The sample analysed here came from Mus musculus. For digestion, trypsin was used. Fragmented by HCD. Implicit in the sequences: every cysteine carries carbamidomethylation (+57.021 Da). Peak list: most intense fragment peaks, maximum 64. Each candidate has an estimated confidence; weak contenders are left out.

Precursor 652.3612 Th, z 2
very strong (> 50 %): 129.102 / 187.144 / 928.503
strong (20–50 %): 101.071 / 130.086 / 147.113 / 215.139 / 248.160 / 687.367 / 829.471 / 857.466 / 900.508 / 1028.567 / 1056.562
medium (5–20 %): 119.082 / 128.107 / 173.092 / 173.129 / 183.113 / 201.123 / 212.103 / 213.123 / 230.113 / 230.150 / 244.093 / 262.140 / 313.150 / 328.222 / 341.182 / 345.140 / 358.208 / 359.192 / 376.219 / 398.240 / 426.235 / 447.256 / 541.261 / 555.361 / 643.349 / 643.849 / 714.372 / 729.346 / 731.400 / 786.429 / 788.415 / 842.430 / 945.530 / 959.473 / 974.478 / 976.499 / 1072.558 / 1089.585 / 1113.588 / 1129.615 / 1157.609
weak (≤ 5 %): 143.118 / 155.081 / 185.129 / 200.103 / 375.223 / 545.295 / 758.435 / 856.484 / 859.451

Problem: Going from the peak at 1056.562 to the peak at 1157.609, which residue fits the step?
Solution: The two peaks differ by 101.047; this matches threonine (T), residue mass 101.048.

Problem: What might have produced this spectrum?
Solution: TLLARACAAQTK
Reliability: 99%
Other contenders: none close

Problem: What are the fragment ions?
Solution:
m/z 101.071: imm Q
m/z 129.102: y1-H2O
m/z 130.086: y1-NH3
m/z 147.113: y1
m/z 185.129: int(LA)
m/z 187.144: a2
m/z 200.103: int(AQ)
m/z 212.103: int(QT-H2O)
m/z 215.139: b2
m/z 230.113: int(QT)
m/z 230.150: y2-H2O
m/z 248.160: y2
m/z 328.222: b3
m/z 358.208: y3-H2O
m/z 359.192: y3-NH3
m/z 376.219: y3
m/z 447.256: y4
m/z 545.295: y10++
m/z 555.361: b5
m/z 643.849: prec-NH3++
m/z 758.435: a7
m/z 786.429: b7
m/z 829.471: a8
m/z 857.466: b8
m/z 900.508: a9
m/z 928.503: b9
m/z 959.473: y9-NH3
m/z 976.499: y9
m/z 1028.567: a10
m/z 1056.562: b10
m/z 1072.558: y10-NH3
m/z 1089.585: y10
m/z 1129.615: a11
m/z 1157.609: b11

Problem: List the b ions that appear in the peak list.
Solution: b2, b3, b5, b7, b8, b9, b10 and b11.

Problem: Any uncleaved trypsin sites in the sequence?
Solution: It contains 1, located after R5.

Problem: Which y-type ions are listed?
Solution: y1, y2, y3, y4, y9 and y10.

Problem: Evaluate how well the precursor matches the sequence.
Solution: Since the calculated m/z is 652.3612, the error works out to 0.0 ppm.